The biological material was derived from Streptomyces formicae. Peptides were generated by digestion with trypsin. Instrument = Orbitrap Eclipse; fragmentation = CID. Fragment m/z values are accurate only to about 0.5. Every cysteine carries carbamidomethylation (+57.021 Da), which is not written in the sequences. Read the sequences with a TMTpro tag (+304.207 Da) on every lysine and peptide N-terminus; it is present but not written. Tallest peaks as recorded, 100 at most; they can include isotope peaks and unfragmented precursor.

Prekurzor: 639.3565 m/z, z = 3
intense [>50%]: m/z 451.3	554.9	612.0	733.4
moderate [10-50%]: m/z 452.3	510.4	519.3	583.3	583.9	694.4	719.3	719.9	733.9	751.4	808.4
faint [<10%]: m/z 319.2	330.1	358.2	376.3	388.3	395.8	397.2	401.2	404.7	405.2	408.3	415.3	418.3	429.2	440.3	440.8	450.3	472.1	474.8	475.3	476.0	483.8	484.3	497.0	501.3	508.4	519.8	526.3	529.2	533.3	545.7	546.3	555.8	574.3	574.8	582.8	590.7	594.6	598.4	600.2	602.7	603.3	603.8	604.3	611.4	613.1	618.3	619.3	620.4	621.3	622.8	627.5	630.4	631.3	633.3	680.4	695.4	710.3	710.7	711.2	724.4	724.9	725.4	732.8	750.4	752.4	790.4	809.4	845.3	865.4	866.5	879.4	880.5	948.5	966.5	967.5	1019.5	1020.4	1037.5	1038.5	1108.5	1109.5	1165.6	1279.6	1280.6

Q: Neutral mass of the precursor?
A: The calculation (m/z − 1.00728) × 3 returns 1915.048 Da.

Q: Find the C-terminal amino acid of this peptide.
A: K = lysine.

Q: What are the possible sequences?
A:
1. IDFANTAAGGGWK [very strong, 99%]

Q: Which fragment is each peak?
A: 404.7 is y5^2+ | 440.3 is y6^2+ | 451.3 is y1 | 452.3 is y1 isotope | 483.8 is b6^2+ | 510.4 is b7-H2O^2+ | 519.3 is b7^2+ | 526.3 is y8^2+ | 545.7 is b8-H2O^2+ | 554.9 is b8^2+ | 583.3 is y9^2+ or b9^2+ | 612.0 is b10^2+ | 631.3 is b11-H2O^2+ | 680.4 is b3 | 694.4 is y3 | 695.4 is y3 isotope | 724.4 is b12-H2O^2+ | 733.4 is b12^2+ or y4-H2O | 751.4 is y4 or b4 | 808.4 is y5 | 809.4 is y5 isotope | 865.4 is b5 | 866.5 is b5 isotope | 879.4 is y6 | 880.5 is y6 isotope | 966.5 is b6 | 967.5 is b6 isotope | 1037.5 is b7 | 1038.5 is b7 isotope | 1108.5 is b8 | 1109.5 is b8 isotope | 1279.6 is b11 | 1280.6 is b11 isotope

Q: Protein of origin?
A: Calcium-binding protein (KY5_3621c, A0A291QAC4), residues 134 to 146.

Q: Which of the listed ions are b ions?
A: b3, b5, b6, b7, b8, b10 and b11.

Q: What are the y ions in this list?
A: y1, y3, y5, y6 and y8.

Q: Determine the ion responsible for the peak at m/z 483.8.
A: m/z 483.8 is identified as b6^2+, representing the first 6 residues (IDFANT), charge 2+.